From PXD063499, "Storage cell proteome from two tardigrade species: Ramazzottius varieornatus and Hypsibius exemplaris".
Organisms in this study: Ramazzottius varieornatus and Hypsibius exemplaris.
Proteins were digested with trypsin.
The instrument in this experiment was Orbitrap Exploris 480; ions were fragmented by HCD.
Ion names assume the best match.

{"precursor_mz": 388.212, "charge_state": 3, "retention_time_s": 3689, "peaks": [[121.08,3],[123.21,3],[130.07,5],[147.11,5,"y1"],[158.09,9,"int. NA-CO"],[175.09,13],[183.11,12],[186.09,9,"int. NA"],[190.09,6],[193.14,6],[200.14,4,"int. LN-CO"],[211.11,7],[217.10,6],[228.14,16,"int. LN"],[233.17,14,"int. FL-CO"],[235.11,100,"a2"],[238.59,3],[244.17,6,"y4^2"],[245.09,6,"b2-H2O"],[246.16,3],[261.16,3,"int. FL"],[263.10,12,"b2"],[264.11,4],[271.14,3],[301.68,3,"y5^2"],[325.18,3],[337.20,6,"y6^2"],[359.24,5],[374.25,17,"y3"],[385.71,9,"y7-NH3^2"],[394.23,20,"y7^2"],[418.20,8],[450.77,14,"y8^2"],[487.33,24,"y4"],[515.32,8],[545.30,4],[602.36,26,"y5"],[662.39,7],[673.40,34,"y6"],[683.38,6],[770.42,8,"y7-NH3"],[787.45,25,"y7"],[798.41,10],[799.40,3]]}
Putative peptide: DFLNADLARK
Probability correct: 0.99
Runners-up: none
Cleavages seen: 7 of 9 | From protein: Uncharacterized protein (RvY_04649, A0A1D1UZ04) | Protein positions: 160-169 | Organism: Ramazzottius varieornatus | Order taken from the database: D1-F2, A8-R9